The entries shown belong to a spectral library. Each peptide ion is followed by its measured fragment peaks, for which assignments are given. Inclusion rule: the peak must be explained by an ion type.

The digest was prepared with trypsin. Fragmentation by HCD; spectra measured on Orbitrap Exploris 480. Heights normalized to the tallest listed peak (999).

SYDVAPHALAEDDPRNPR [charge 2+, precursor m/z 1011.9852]
BEGIN PEAKS
272.171[48] (y2)
366.128[32] (b3)
386.214[23] (y3)
465.197[15] (b4)
622.342[63] (y5-NH3)
639.366[999] (y5)
735.860[22] (y13-NH3^2)
744.369[135] (y13^2)
754.393[176] (y6)
770.344[29] (b7)
779.887[49] (y14^2)
829.422[264] (y15^2)
841.383[46] (b8)
869.416[24] (y7)
886.930[21] (y16^2)
954.463[46] (b9)
1002.982[69] (precursor-H2O^2)
1003.474[168] (precursor-NH3^2)
1025.501[27] (b10)
1069.507[16] (y9)
1154.549[27] (b11)
1182.577[17] (y10)
1253.613[15] (y11)
1269.572[138] (b12)
1384.599[618] (b13)
1470.704[15] (y13-NH3)
1487.732[33] (y13)
END PEAKS
Assignment confidence: 0.99